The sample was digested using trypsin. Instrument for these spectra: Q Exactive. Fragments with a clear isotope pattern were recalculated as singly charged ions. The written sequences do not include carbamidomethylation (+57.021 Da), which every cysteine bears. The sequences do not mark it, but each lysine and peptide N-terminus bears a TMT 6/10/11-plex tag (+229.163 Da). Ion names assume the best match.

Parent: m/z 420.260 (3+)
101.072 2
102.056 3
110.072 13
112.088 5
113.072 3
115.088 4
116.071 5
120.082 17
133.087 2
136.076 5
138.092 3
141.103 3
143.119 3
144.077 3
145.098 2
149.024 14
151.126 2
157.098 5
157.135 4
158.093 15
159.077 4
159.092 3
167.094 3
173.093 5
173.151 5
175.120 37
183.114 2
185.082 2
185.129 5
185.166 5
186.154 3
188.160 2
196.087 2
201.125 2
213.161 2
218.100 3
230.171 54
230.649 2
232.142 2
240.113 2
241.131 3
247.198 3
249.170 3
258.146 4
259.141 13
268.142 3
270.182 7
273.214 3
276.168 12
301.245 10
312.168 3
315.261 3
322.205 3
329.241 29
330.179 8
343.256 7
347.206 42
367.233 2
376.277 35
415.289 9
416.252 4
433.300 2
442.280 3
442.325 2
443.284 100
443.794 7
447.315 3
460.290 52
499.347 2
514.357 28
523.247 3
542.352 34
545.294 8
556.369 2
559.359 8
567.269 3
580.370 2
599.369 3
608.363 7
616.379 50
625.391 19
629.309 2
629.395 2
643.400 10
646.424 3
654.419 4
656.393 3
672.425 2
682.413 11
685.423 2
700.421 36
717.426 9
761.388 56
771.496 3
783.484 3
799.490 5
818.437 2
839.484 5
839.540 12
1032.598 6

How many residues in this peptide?
Residue count: 10.

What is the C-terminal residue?
R = arginine.

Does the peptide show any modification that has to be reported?
Nope.

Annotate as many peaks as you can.
175.120 y1 +R; 276.168 y2 +T; 347.206 y3 +A; 460.290 y4 +L; 230.649 y4++; 559.359 y5 +V; 616.379 y6 +G; 717.426 y7 +T; 329.241 b1 +V; 443.284 b2 +N; 542.352 b3 +V; 643.400 b4 +T; 700.421 b5 +G; 799.490 b6 +V; 158.093 y1-NH3; 259.141 y2-NH3; 330.179 y3-NH3; 442.280 y4-H2O; 625.391 b4-H2O; 682.413 b5-H2O; 301.245 a1; 415.289 a2; 514.357 a3; 672.425 a5; 771.496 a6; 145.098 int(AT-CO); 157.098 int(GV); 157.135 int(LA-CO); 159.077 int(TG); 173.093 int(AT); 183.114 int(VT-H2O); 185.129 int(LA); 185.166 int(VL-CO); 201.125 int(VT); 213.161 int(VL); 258.146 int(VTG); 270.182 int(GVL); 112.088 immonium R-NH3; 230.171 intact tag

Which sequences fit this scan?
  VNVTGVLATR	0.99

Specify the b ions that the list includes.
b1, b2, b3, b4, b5 and b6.

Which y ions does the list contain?
y1, y2, y3, y4, y5, y6 and y7.

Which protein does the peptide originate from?
Hypothetical lipoprotein (H16_B2304, Q0JYT8), residues 138 to 147.

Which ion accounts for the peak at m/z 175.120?
The signal at m/z 175.120 corresponds to y1, namely the last residue (R), charge 1+.